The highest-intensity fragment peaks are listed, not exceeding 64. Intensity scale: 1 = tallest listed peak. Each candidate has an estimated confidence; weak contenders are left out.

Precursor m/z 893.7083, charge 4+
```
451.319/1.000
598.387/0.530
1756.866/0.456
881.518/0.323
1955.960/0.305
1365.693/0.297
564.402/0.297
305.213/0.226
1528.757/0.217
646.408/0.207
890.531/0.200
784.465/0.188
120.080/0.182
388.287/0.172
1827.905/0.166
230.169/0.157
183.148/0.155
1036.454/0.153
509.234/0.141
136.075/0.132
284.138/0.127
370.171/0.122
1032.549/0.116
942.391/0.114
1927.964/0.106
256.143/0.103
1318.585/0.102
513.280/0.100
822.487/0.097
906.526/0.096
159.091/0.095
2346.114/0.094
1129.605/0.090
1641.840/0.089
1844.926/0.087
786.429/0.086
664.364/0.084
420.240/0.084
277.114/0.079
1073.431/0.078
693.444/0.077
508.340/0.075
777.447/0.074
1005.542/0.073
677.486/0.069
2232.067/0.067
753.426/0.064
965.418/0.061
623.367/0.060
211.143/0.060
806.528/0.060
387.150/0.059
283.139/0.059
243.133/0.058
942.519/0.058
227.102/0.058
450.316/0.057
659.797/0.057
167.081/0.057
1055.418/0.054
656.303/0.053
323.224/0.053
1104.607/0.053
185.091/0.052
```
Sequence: (tmtpro)-DDSYRPIVDYIDAQFENYLQEELK(tmtpro), probability 0.99
Modified residues: a TMTpro tag on the N-terminus and a TMTpro tag on K24
Formula: C149[13C]14H245N33[15N]4O52
Intensity explained: 44%
Bonds covered: 13 of 23
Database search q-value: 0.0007
Taxon: Mus musculus
Annotated peaks:
ion	m/z
y1+	451.319
b12+	1756.866
b14+	1955.960
b9+	1365.693
y2+	564.402
whole tag	305.213
b10+	1528.757
Imm-F	120.080
b13+	1827.905
Imm-Y	136.075
a14+	1927.964
y4+	822.487
b17+	2346.114
b11+	1641.840
b1+	420.240
y3+	693.444
b16+	2232.067
internal QEE	387.150

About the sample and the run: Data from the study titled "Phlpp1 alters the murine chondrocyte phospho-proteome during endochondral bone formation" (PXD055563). The sample analysed here came from Mus musculus. The sample: material: chondrocytes; extract: total protein (unenriched); fraction: 11. The enzyme used for digestion was trypsin. MS/MS acquired on Orbitrap Fusion Lumos.